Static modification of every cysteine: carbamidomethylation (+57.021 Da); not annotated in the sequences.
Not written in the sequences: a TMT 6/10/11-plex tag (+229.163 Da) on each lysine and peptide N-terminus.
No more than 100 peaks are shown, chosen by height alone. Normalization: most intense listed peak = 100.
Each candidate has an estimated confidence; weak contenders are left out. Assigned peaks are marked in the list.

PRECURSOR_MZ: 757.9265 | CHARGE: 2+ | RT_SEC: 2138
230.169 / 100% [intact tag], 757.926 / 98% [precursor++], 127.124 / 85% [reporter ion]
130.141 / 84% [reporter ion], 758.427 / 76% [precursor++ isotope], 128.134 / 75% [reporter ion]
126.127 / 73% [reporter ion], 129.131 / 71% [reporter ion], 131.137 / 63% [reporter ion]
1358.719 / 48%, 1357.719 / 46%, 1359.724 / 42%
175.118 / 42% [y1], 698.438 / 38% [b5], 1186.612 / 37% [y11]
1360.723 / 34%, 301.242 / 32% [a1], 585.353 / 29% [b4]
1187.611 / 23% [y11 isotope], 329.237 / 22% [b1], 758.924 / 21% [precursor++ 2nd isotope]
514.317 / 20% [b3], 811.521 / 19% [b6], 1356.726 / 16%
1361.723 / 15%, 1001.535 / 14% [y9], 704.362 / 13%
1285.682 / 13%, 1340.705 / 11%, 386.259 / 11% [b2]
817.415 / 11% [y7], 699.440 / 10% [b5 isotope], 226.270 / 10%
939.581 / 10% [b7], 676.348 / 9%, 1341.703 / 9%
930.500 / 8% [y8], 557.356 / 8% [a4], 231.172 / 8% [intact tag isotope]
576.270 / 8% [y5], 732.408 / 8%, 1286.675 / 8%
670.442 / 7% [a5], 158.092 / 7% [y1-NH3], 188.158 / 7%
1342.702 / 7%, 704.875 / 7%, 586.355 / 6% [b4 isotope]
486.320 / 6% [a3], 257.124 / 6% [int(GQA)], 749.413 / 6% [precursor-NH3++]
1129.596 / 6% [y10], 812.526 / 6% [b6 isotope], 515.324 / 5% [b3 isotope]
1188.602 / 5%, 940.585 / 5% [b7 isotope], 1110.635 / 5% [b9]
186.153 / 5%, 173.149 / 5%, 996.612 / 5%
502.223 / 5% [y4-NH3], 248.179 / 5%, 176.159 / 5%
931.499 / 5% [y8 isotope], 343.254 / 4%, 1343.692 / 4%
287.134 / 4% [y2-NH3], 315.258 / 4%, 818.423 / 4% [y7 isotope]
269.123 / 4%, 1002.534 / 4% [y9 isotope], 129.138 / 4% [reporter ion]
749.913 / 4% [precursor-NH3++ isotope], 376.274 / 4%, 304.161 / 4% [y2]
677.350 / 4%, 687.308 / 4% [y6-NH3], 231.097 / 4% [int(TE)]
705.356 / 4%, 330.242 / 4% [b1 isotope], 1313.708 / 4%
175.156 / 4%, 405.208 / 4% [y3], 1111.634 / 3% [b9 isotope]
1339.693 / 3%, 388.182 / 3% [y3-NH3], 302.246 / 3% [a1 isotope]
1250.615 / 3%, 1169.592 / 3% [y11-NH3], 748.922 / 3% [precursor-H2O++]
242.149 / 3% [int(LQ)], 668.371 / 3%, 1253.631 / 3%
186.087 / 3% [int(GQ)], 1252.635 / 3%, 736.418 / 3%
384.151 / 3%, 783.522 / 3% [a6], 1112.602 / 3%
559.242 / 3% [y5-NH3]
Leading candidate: VGQALLQGNTER, very strong
Modified residues: only the fixed ones
Precursor error: -2.0 ppm
Explained intensity: 76%
Cleavages seen: 10 of 11
Protein: Isoform 2 of Tyrosine-protein phosphatase non-receptor type 11 (PTPN11, Q06124-1)
Measured neutral mass: 1513.838 Da
Order not fixed by the main ion series: G8-N9

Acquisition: Species of origin: Homo sapiens. Sample details: strain: SaOS-2; material: osteosarcoma cells; tmt mix: MST4 overexpression and empty vector control, three replicates each. Protease used: trypsin. Mass spectrometer: Orbitrap Fusion. Fragmentation method: HCD.